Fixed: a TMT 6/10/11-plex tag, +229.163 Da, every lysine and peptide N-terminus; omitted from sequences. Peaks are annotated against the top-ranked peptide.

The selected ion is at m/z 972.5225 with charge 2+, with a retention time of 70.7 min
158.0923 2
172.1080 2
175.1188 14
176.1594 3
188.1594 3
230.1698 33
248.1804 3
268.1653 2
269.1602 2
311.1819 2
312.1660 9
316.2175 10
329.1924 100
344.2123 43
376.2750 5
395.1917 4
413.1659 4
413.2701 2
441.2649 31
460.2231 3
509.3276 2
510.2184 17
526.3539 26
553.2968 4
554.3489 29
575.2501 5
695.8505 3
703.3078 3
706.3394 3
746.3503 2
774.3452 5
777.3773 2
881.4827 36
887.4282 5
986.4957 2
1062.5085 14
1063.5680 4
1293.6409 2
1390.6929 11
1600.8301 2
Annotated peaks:
mz,ion
175.12,y1 +R
329.19,y3 +PG
881.48,y9
1293.64,y13
1390.69,y14 +P
695.85,y14^2
1600.83,y16 +PI
344.21,b1 +N
441.26,b2 +P
554.35,b3 +I
1063.57,b8
158.09,y1-NH3
311.18,y3-H2O
312.17,y3-NH3
316.22,a1
413.27,a2
526.35,a3
268.17,PVA internal
395.19,PPAE internal
413.17,PAED internal
510.22,PPAED internal
553.30,PVALGD internal
230.17,tag ion
Putative IDs: {"NPIPPAEDPVALGDPGR": 0.90}
Molecular formula: C83[13C]4H139N22[15N]O27
Calculated monoisotopic mass: 1943.0315 Da
Precursor mass error: -0.6 ppm
Bond coverage: 7 of 16
Neutral mass: 1943.030 Da
Order not shown by the fragments: P5-D8, P9-D14, P15-G16

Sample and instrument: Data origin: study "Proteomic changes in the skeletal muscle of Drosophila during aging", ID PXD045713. Sample from Drosophila melanogaster. Experimental condition: run type: fraction series; strain: w1118; material: thorax (skeletal muscle), male; mixed conditions: age 1 week and 8 weeks; fraction: 8. Protein cleavage by trypsin. Which instrument and fragmentation? Orbitrap Fusion and HCD.